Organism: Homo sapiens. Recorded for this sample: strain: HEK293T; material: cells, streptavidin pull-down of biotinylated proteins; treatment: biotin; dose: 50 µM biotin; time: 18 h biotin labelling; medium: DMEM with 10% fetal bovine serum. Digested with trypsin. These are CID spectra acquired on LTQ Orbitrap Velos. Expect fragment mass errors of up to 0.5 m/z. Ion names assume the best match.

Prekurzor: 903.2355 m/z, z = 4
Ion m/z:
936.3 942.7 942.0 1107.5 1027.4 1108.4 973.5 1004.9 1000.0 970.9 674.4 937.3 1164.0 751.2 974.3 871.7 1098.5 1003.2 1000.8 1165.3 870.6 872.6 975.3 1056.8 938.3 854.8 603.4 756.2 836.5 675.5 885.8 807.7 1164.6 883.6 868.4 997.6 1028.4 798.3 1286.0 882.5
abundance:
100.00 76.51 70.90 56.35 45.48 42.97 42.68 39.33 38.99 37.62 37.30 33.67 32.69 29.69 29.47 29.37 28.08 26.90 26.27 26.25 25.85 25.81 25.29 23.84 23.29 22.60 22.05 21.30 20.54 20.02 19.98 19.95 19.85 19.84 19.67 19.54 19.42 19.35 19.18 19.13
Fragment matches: 603.4 [y5], 674.4 [y6], 807.7 [y14 2+], 871.7 [y16 2+], 936.3 [y17 2+], 1000.0 [y18 2+], 1056.8 [y19 2+], 1107.5 [y20 2+], 1164.0 [y21 2+], 1098.5 [b10], 942.0 [b25 3+], 870.6 [b15 2+ or y8-H2O], 970.9 [b17 2+ or y26 3+], 675.5 [y6 isotope]
Possible peptides: {"RVEESVVNQGWITLQEAGINLDRNTLAAMLIR": "90%"}
Formula: C156H261N47O49S; Calculated monoisotopic mass: 3608.9097 Da; Intensity explained: 43%; Bonds covered: 11 of 31; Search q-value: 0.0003; Protein match: Bifunctional ligase/repressor BirA (birA, P06709); Neutral mass: 3608.913 Da